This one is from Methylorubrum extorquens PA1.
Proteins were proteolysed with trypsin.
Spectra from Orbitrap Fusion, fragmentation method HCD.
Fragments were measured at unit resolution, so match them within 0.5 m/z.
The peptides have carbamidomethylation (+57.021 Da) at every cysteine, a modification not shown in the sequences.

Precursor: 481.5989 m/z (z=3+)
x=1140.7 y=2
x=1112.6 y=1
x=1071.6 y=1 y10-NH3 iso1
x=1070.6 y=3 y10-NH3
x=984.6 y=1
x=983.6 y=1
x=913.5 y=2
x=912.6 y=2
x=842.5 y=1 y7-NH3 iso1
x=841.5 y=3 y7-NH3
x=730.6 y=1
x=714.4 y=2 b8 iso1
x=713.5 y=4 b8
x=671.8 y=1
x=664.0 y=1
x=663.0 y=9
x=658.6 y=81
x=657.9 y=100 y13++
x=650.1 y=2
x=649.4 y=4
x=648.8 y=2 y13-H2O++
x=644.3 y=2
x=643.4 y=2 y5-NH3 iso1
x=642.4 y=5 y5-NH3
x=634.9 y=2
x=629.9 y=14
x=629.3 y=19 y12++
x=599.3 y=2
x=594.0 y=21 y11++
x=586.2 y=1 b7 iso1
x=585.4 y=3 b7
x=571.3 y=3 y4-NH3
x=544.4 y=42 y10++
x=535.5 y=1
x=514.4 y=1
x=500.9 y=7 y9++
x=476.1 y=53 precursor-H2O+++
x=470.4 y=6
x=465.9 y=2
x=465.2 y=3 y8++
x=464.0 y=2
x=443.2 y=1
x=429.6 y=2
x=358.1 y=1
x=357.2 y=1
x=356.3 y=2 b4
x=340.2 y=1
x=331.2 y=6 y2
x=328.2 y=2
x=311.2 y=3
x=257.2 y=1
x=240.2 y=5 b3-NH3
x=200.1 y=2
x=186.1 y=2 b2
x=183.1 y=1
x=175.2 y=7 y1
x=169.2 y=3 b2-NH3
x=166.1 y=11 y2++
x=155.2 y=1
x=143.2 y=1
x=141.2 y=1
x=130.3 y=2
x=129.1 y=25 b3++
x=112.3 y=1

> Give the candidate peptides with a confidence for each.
{"KGAVSAAQAAQERR": "almost certain, 99%"}

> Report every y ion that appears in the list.
y1, y2, y8, y9, y10, y11, y12 and y13.

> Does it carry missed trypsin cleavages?
Total missed: 2 (after K1 and R13).

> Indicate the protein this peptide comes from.
Serine--tRNA ligase (serS, A9VY49), residues 38 to 51.

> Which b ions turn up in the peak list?
b2, b3, b4, b7 and b8.